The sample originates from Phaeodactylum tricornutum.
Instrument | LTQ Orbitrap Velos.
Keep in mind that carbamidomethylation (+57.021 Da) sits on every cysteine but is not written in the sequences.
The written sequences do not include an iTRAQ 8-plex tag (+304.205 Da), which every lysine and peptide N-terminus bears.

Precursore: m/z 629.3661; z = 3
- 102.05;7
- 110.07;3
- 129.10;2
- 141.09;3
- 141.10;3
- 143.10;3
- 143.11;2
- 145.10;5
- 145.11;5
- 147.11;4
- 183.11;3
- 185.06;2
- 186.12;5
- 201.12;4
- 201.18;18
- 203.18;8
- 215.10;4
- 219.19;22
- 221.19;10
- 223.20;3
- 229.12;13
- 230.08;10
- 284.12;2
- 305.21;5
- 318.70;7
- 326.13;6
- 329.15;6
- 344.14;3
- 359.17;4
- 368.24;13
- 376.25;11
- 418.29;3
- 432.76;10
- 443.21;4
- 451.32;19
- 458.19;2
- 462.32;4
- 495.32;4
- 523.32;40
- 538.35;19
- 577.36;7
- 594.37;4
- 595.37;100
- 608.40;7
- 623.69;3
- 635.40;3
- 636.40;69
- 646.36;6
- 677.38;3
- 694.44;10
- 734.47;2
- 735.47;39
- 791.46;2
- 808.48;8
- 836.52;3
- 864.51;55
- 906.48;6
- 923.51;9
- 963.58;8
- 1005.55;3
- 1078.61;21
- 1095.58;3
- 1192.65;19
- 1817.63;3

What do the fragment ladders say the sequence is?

With m/z 629.3661 and charge 3+, the precursor has a neutral mass of 1885.076 Da.

y ladder (C-terminus first), start = water + proton (19.018):
y1 451.32: +432.30 = K(+304.21)
y2 538.35: +87.03 = S
y3 595.37: +57.02 = G
y4 694.44: +99.07 = V
y5 808.48: +114.04 = N
y6 923.51: +115.03 = D
How far from the last y ion to MH+? 962.57 = a gap (residues unknown)

The b series is read from the N-terminus and starts from a proton (1.007):
b1 376.25: +375.24 = A with the terminal +304.21
b2 523.32: +147.07 = F
b3 636.40: +113.08 = L/I
b4 735.47: +99.07 = V
b5 864.51: +129.04 = E
b6 963.58: +99.07 = V
b7 1078.61: +115.03 = D
b8 1192.65: +114.04 = N

This spectrum was matched to AFIVEVDNVGSK, which has a computed mass of 1885.077 Da. The ladders do not distinguish L from I.

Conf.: very high, 99%
Peak identities:
mz,ion
451.32,y1
538.35,y2
595.37,y3
694.44,y4
808.48,y5
923.51,y6
376.25,b1
523.32,b2
636.40,b3
735.47,b4
864.51,b5
963.58,b6
1078.61,b7
1192.65,b8
577.36,y3-H2O
791.46,y5-NH3
906.48,y6-NH3
1005.55,y7-NH3
495.32,a2
608.40,a3
836.52,a5
623.69,p-NH3+++
201.12,internal-VE-CO
215.10,internal-VD
229.12,internal-VE
230.08,internal-DN
326.13,internal-EVD-H2O
329.15,internal-VDN
344.14,internal-EVD
443.21,internal-VEVD
458.19,internal-EVDN
102.05,E immonium
305.21,cleaved tag